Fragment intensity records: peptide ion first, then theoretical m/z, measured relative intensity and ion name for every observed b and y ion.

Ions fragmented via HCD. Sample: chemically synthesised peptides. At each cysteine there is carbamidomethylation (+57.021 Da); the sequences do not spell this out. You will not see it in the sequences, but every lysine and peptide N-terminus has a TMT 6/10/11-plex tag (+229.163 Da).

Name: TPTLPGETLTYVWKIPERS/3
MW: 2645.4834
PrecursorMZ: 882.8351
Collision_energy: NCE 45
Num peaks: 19
262.151 23 y2
331.218 100 b1
391.194 2 y3
428.271 2 b2
488.246 40 y4
529.318 69 b3
572.837 3 y7++
601.330 13 y5
642.402 79 b4
796.477 8 b6
925.519 11 b7
958.588 7 y6
1026.567 5 b8
1128.656 2 b16++
1139.651 1 b9
1144.668 12 y7
1243.736 5 y8
1406.799 2 y9
1507.847 3 y10

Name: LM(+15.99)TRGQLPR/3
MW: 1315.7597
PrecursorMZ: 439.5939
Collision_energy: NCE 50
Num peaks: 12
136.589 4 y2++
175.119 100 y1
193.132 2 y3++
272.172 72 y2
343.254 71 b1
363.722 54 y6++
385.256 23 y3
414.246 9 y7++
490.290 4 b2
513.314 11 y4
523.305 2 b7++
570.336 67 y5

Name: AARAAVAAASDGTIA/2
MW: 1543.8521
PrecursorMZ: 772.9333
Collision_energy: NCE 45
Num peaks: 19
203.139 18 y2
301.207 31 b1
372.244 13 b2
420.766 48 b7++
456.285 59 b8++
491.803 39 b9++
528.346 16 b3
535.319 18 b10++
592.833 100 b11++
599.383 7 b4
621.344 33 b12++
670.420 8 b5
769.488 9 b6
840.525 22 b7
911.562 23 b8
982.600 9 b9
1069.632 5 b10
1184.658 32 b11
1241.680 6 b12

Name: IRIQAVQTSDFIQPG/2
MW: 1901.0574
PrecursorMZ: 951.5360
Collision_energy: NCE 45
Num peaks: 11
173.092 100 y2
343.254 45 b1
499.355 25 b2
519.835 74 b7++
570.359 15 b8++
612.439 9 b3
671.388 81 b10++
740.498 14 b4
811.535 21 b5
910.604 28 b6
1341.769 76 b10

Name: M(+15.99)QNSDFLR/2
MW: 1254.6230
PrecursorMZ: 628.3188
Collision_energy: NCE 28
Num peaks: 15
175.119 69 y1
288.203 5 y2
376.190 1 y6++
377.206 5 b1
435.271 100 y3
505.264 2 b2
550.298 4 y4
619.307 7 b3
637.330 5 y5
706.339 2 b4
751.373 10 y6
821.366 27 b5
879.432 18 y7
968.435 11 b6
1081.519 4 b7

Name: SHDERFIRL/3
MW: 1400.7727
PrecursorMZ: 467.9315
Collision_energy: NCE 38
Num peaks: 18
132.102 4 y1
227.634 9 b2++
285.148 11 b3++
288.203 8 y2
317.202 13 b1
349.669 3 b4++
352.732 11 y5++
401.287 6 y3
417.253 100 y6++
427.720 7 b5++
454.261 14 b2
474.767 2 y7++
501.254 4 b6++
543.296 2 y8++
548.355 18 y4
557.796 6 b7++
569.288 94 b3
698.331 2 b4

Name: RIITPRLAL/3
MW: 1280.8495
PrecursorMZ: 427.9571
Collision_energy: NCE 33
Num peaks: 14
132.102 46 y1
193.639 43 b1++
203.139 20 y2
250.181 7 b2++
285.192 7 y5++
306.723 9 b3++
335.716 4 y6++
357.247 39 b4++
386.271 4 b1
483.824 6 b6++
569.377 100 y5
670.425 41 y6
783.509 16 y7
896.593 13 y8

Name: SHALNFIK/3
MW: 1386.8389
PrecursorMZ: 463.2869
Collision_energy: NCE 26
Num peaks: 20
227.634 20 b2++
245.184 2 y2++
263.153 48 b3++
317.202 1 b1
318.718 3 y3++
319.695 27 b4++
375.739 2 y4++
376.276 89 y1
376.716 100 b5++
450.250 37 b6++
454.261 29 b2
489.360 71 y2
506.793 3 b7++
525.298 45 b3
636.428 36 y3
638.382 15 b4
750.471 41 y4
752.425 11 b5
863.555 3 y5
899.494 4 b6

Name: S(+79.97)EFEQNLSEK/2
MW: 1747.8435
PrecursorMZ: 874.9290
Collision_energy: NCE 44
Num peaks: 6
376.276 100 y1
397.169 21 b1
505.318 30 y2
592.350 49 y3
673.280 3 b3
819.477 10 y5

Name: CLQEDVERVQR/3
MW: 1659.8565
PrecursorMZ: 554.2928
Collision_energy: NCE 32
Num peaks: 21
175.119 27 y1
279.677 16 y4++
303.178 4 y2
390.201 10 b1
393.733 100 y6++
402.246 5 y3
451.246 23 y7++
503.285 15 b2
515.767 1 y8++
579.797 2 y9++
630.316 7 b8++
631.344 13 b3
636.339 6 y10++
679.850 4 b9++
687.390 3 y5
743.880 29 b10++
760.386 14 b4
786.458 2 y6
875.413 55 b5
974.481 3 b6
1103.524 7 b7

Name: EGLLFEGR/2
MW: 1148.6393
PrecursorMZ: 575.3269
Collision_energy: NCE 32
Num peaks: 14
175.119 22 y1
232.140 100 y2
359.213 20 b1
361.183 3 y3
416.234 8 b2
508.251 6 y4
529.318 33 b3
621.336 8 y5
642.402 59 b4
734.420 4 y6
789.471 40 b5
791.441 31 y7
918.513 74 b6
975.535 18 b7

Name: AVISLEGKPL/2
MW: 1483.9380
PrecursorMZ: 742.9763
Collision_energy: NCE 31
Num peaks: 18
229.155 5 y2
301.207 22 b1
400.276 33 b2
513.360 23 b3
586.413 3 y3
600.392 12 b4
628.903 100 b8++
643.434 18 y4
677.429 3 b9++
713.476 7 b5
772.477 11 y5
842.518 14 b6
885.561 5 y6
899.540 3 b7
972.593 16 y7
1085.677 12 y8
1184.745 5 y9
1256.798 4 b8

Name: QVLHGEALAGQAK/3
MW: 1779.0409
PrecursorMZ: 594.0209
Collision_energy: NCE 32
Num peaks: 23
354.224 12 b4++
358.229 1 b1
376.276 11 y1
382.734 12 b5++
447.256 48 b6++
447.313 13 y2
457.297 4 b2
482.774 100 b7++
539.316 26 b8++
570.381 12 b3
574.835 14 b9++
603.346 5 b10++
605.841 1 y10++
632.393 35 y4
667.375 3 b11++
702.893 1 b12++
703.430 26 y5
707.440 4 b4
816.514 6 y6
887.551 3 y7
893.504 1 b6
964.541 2 b7
1073.615 2 y9

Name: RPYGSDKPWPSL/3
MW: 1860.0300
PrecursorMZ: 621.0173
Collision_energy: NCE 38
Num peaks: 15
132.102 8 y1
193.639 6 b1++
219.134 22 y2
316.187 92 y3
386.271 20 b1
395.724 2 b5++
453.238 100 b6++
502.266 7 y4
631.867 58 b7++
680.393 18 b8++
773.433 51 b9++
790.441 4 b5
865.475 3 b11++
905.468 30 b6
956.577 11 y6